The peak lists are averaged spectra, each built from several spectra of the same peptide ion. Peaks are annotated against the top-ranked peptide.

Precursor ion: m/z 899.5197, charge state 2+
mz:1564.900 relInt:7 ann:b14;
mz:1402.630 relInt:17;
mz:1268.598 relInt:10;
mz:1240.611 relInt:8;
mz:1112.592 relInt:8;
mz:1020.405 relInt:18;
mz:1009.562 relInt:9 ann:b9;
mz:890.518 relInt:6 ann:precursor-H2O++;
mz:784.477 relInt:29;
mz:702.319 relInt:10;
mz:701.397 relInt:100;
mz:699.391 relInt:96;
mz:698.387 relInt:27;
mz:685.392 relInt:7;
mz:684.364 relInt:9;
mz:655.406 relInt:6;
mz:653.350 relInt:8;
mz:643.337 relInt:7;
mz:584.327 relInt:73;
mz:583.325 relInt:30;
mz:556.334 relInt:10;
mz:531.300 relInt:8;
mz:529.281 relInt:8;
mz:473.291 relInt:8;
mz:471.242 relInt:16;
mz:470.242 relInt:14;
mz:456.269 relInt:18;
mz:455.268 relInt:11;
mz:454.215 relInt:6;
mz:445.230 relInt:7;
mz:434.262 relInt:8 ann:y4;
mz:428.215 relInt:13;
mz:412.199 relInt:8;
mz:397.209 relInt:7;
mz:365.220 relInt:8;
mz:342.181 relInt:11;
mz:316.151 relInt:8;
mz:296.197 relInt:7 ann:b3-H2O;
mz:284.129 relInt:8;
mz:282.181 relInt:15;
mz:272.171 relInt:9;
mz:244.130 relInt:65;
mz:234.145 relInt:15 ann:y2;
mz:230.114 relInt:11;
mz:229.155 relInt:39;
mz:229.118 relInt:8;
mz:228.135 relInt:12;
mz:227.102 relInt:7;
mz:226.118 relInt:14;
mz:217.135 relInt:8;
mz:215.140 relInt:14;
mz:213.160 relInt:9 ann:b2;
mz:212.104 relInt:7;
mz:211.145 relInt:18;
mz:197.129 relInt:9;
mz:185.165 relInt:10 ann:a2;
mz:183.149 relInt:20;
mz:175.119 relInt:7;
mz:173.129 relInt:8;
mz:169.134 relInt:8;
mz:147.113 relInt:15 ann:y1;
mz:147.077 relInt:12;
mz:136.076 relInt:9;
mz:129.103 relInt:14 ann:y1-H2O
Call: IVTLPRVDDIELSLSK
Probability correct: 90%
Other contenders: nothing close
PTMs: none; Formula: C80H140N20O26; Monoisotopic mass: 1797.0248 Da; Intensity explained: 10%; Order not shown by the fragments: I1-V2, T3-D9, I10-L12, S13-L14

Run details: Material from Escherichia coli was analysed. The fragmentation method was HCD.